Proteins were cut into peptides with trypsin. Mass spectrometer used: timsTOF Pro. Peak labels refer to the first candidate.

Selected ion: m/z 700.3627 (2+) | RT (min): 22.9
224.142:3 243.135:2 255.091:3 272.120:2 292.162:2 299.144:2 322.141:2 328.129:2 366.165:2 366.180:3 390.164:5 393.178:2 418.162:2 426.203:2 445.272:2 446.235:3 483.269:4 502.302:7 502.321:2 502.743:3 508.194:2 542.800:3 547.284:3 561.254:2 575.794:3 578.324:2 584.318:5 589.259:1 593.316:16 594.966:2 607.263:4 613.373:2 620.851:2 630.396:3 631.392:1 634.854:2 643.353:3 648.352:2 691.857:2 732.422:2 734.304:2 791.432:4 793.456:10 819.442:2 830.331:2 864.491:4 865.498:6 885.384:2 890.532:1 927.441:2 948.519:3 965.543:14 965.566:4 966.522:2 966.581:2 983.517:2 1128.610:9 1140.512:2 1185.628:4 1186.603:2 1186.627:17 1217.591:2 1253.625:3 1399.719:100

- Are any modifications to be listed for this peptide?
  None to report.

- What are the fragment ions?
  - 445.272: y4
- 502.302: y5 +G
- 630.396: y6 +K
- 793.456: y7 +Y
- 864.491: y8 +A
- 965.543: y9 +T
- 483.269: y9 2+
- 1128.610: y10 +Y
- 1185.628: y11 +G
- 593.316: y11 2+
- 272.120: b3 +DVG
- 607.263: b6 +YTA
- 1140.512: b11
- 1253.625: b12 +I
- 613.373: y6-NH3
- 948.519: y9-NH3
- 584.318: y11-H2O 2+
- 589.259: b6-H2O
- 691.857: prec-NH3 2+
- 1399.719: prec
- 322.141: internal GYT
- 393.178: internal GYTA

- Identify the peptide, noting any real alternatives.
  DVGYTAYKGGQIK
Certainty: near certain, 99%

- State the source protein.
  TonB-dependent receptor (CCNA_03249, A0A0H3CBW4), residues 232 to 244; number of other genes with the same peptide: 1.